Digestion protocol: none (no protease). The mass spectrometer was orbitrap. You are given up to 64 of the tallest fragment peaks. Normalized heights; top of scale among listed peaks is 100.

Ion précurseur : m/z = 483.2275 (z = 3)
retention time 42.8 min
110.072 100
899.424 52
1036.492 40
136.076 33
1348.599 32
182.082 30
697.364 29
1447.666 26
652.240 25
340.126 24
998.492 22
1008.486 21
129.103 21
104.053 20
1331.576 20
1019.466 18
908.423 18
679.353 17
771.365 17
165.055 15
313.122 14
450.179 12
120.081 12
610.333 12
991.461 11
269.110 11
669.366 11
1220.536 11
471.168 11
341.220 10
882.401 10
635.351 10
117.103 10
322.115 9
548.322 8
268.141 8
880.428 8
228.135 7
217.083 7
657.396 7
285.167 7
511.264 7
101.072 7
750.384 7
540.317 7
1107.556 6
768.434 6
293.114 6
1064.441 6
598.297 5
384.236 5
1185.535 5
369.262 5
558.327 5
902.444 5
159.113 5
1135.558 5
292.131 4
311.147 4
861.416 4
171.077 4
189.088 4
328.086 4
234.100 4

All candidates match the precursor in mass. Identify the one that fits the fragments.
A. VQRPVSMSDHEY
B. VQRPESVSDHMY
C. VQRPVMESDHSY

Pick B, VQRPESVSDHMY.

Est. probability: 99%
Identified fragments: {"imm(H)": 110.072, "imm(Y)": 136.076, "y11": 1348.599, "y1": 182.082, "b6": 697.364, "precursor": 1447.666, "y5": 652.240, "int(SDH)": 340.126, "b9": 998.492, "imm(M)": 104.053, "y11-NH3": 1331.576, "b6-H2O": 679.353, "y2": 313.122, "y3": 450.179, "b5": 610.333, "a6": 669.366, "y10": 1220.536, "int(SDHM)": 471.168, "int(SDH-H2O)": 322.115, "b2": 228.135, "int(ES)": 217.083, "int(QR)": 285.167, "int(QRPE)": 511.264, "imm(Q)": 101.072, "a10": 1107.556, "y9": 1064.441, "b3": 384.236, "b10": 1135.558, "int(ES-CO)": 189.088}